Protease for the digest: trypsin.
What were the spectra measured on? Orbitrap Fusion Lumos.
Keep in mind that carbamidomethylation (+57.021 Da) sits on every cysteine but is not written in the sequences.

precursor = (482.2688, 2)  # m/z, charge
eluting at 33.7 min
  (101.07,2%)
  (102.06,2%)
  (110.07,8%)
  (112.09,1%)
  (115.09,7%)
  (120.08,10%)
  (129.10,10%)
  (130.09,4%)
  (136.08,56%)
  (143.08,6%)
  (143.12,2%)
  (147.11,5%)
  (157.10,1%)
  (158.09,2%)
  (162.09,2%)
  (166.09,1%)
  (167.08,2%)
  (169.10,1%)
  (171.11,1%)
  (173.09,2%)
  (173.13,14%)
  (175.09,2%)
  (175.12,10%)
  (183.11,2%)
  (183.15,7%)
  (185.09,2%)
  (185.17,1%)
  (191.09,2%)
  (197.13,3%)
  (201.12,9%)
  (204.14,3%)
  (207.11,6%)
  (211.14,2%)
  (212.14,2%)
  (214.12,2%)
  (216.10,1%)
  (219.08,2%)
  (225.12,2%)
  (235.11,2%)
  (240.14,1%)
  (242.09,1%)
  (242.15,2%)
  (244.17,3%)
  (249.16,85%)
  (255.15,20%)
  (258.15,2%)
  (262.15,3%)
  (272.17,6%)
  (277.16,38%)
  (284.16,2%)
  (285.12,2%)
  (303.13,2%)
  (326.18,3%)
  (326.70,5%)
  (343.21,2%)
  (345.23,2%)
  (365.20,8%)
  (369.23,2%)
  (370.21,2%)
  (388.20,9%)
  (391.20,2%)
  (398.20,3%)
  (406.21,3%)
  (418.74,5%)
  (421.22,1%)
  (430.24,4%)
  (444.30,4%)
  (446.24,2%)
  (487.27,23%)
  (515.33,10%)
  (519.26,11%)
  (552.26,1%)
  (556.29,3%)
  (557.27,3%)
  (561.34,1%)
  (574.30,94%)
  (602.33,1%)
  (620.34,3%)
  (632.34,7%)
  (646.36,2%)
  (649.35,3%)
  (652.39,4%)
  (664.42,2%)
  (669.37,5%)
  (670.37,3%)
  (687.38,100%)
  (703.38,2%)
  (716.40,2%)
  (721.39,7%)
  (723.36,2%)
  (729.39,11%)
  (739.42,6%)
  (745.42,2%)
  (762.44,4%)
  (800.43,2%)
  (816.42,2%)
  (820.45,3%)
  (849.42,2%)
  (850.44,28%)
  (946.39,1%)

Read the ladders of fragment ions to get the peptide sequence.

The precursor ion at m/z 482.2688 carries charge 2+, so its neutral mass is 962.523 Da.

In the y series, reading runs from the C-terminus and begins at water plus a proton (19.018):
y1 175.12: +156.10 = R
y2 272.17: +97.05 = P
y3 343.21: +71.04 = A
y4 430.24: +87.03 = S
y5 487.27: +57.03 = G
y6 574.30: +87.03 = S
y7 687.38: +113.08 = L/I
y8 850.44: +163.06 = Y
Difference between MH+ and the last y ion: 113.09 = L/I

Sequence matched: IYISGSAPR (theoretical mass 962.519 Da). The steps do not tell L from I, so the letters chosen there are not shown by the ladders.

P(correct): 99%
Ions assigned:
112.09 imm R-NH3
136.08 imm Y
158.09 y1-NH3+
169.10 internal AP
173.13 internal IS-CO
175.12 y1+
183.11 internal IS-H2O
201.12 internal IS
207.11 y4-NH3++
216.10 internal GSA
240.14 internal ISG-H2O
249.16 a2+
255.15 y2-NH3+
258.15 internal ISG
272.17 y2+
277.16 b2+
303.13 internal SGSA
326.18 y3-NH3+
343.21 y3+
430.24 y4+
487.27 y5+
556.29 y6-H2O+
557.27 y6-NH3+
574.30 y6+
669.37 y7-H2O+
687.38 y7+
850.44 y8+